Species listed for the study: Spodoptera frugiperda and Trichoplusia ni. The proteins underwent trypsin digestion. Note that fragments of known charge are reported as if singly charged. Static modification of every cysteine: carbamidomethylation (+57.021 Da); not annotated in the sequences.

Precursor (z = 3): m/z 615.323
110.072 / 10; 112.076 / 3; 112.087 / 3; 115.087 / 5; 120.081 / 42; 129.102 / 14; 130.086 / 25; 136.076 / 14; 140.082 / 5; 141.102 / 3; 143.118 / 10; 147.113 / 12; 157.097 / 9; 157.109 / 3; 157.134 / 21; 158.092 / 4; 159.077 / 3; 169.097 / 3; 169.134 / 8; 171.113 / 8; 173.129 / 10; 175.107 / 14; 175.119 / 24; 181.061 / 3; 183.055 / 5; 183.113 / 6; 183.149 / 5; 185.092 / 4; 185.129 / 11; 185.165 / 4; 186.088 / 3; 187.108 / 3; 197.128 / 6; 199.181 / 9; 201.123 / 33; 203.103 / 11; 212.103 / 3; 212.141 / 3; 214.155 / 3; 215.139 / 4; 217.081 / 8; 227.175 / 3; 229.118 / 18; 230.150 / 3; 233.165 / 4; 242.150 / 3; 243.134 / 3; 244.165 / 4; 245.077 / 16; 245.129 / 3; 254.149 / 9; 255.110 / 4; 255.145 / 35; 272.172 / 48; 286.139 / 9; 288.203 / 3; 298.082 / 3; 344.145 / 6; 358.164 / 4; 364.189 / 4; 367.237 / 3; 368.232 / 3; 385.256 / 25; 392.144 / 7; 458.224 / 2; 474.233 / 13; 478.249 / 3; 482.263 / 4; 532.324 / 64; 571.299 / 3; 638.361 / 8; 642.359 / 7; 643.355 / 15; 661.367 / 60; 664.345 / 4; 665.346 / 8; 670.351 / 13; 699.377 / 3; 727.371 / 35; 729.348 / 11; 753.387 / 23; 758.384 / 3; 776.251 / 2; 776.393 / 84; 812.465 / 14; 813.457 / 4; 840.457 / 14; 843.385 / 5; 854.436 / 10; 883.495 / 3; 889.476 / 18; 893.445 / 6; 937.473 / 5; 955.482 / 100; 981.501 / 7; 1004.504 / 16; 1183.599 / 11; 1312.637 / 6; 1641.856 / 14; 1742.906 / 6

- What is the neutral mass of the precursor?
  Subtract 1.00728 from the m/z and multiply the result by 3: 1842.947 Da.

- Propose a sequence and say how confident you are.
  TTDRPVGLDLDEFLPR 99%

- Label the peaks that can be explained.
  imm R-NH3 at 112.09; imm F at 120.08; int. VG-CO at 129.10; int. GL-CO at 143.12; int. VG at 157.10; y1-H2O at 157.11; y1-NH3 at 158.09; int. PV-CO at 169.13; int. GL at 171.11; a2 at 175.11; y1 at 175.12; b2-H2O at 185.09; int. PV at 197.13; int. LD-CO at 201.12; b2 at 203.10; int. TD at 217.08; int. LD at 229.12; int. DE at 245.08; int. PVG at 254.15; y2-NH3 at 255.15; y2 at 272.17; int. GLD at 286.14; int. DLD at 344.15; int. LDE at 358.16; b7^2+ at 364.19; int. PVGL at 367.24; y3-NH3 at 368.23; y3 at 385.26; int. DEF at 392.14; b4 at 474.23; b9^2+ at 478.25; int. PVGLD at 482.26; y4 at 532.32; a6 at 642.36; y5-H2O at 643.36; y5 at 661.37; b6 at 670.35; a7 at 699.38; b7 at 727.37; y6-H2O at 758.38; y6 at 776.39; a8 at 812.47; b8 at 840.46; y7 at 889.48; b9-H2O at 937.47; b9 at 955.48; y8 at 1004.50; b11 at 1183.60; b12 at 1312.64; y14 at 1641.86; y15 at 1742.91